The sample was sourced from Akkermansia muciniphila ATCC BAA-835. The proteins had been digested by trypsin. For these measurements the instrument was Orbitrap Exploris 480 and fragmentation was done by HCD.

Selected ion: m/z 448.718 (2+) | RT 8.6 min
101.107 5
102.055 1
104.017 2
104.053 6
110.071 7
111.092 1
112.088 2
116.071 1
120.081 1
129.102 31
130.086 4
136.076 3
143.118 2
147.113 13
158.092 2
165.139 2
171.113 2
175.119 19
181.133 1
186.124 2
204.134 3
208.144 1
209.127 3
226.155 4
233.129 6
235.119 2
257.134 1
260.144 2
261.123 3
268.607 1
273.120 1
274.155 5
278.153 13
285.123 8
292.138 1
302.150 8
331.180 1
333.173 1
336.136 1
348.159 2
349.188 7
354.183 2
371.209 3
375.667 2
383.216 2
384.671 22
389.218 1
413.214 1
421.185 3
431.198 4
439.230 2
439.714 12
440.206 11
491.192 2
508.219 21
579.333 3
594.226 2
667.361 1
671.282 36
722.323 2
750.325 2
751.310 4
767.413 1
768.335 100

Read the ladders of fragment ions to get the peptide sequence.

In neutral form, the 2+ precursor at m/z 448.718 has a mass of 895.421 Da.

The y series goes from the C-terminus, and its starting value is water plus a proton (19.018):
y1 175.119: +156.101 = R
y3 421.185: +246.066 = possibly D + M (order not shown)
y4 508.219: +87.034 = S
y5 671.282: +163.063 = Y
y6 768.335: +97.053 = P
Whole peptide (MH+) minus the last y ion: 128.09 = K

Beginning at a proton (1.007), read the b ions from the N-terminus:
b2 226.155: +225.148 = possibly K + P (order not shown)
b3 389.218: +163.063 = Y
b 722.323: +333.105 = possibly M(+15.99) + W (order not shown)
MH+ less water exceeds the last b ion by 156.10, corresponding to R

These steps get as far as KPYS(246.066 Da)R, leaving the gaps open.

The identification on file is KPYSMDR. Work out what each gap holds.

246.066 Da is MD, whose residues add up to 246.067.
Calculated mass 895.422 Da; observed 895.421 Da.

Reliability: confident, 99%
Assignments: 175.12 y(1), 421.19 y(3), 508.22 y(4), 671.28 y(5), 768.34 y(6), 384.67 y(6)²⁺, 226.16 b(2), 389.22 b(3), 722.32 b(6), 158.09 y(1)-NH3, 273.12 y(2)-NH3, 491.19 y(4)-NH3, 750.33 y(6)-H2O, 751.31 y(6)-NH3, 375.67 y(6)-H2O²⁺, 208.14 b(2)-H2O, 209.13 b(2)-NH3, 371.21 b(3)-H2O, 101.11 a(1), 439.71 precursor-H2O²⁺, 440.21 precursor-NH3²⁺, 233.13 int PY-CO, 261.12 int PY, 594.23 int PYSMD, 104.05 imm. M, 112.09 imm. R-NH3, 136.08 imm. Y